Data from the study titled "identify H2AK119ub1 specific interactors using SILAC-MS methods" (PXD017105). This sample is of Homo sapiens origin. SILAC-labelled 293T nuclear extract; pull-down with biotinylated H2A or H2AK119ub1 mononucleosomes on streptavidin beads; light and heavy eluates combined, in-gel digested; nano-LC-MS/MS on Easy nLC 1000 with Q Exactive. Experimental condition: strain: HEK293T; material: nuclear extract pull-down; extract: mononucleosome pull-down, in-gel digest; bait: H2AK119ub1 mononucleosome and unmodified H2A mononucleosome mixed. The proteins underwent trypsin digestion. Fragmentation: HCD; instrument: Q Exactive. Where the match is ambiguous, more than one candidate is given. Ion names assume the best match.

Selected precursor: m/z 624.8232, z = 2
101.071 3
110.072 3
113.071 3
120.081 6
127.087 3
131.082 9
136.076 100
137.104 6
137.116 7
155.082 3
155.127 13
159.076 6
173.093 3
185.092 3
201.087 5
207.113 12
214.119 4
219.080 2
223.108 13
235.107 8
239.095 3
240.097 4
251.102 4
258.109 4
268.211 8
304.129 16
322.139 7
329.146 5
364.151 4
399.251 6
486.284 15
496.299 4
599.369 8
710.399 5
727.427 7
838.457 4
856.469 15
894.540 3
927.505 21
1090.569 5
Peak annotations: imm. Y at 136.076, y8 at 927.505, b3-H2O at 304.129, y7 at 856.469, y4 at 486.284, y1 at 155.127, internal-SY-CO at 223.108, internal-YA-CO at 207.113, a2 at 131.082, y2 at 268.211, internal-YA at 235.107, y5 at 599.369, y1-H2O at 137.116, y6 at 727.427, b3 at 322.139, y3 at 399.251, b2 at 159.076, y9 at 1090.569, internal-AEQ at 329.146, y6-NH3 at 710.399, internal-AE at 201.087, internal-EQ-H2O at 240.097, internal-SY at 251.102, internal-YAE at 364.151, y7-H2O at 838.457, internal-EQ at 258.109, imm. Q at 101.071, internal-AE-CO at 173.093, internal-SM at 219.080
Match: ASYAEQLSMLK[Label:13C(6)15N(2)] (very high)
Modifications: a heavy SILAC label on K11 | Formula: C48[13C]6H89N11[15N]2O18S | Precursor error: +0.6 ppm | Intensity explained: 89% | Bonds covered: 9 of 10 | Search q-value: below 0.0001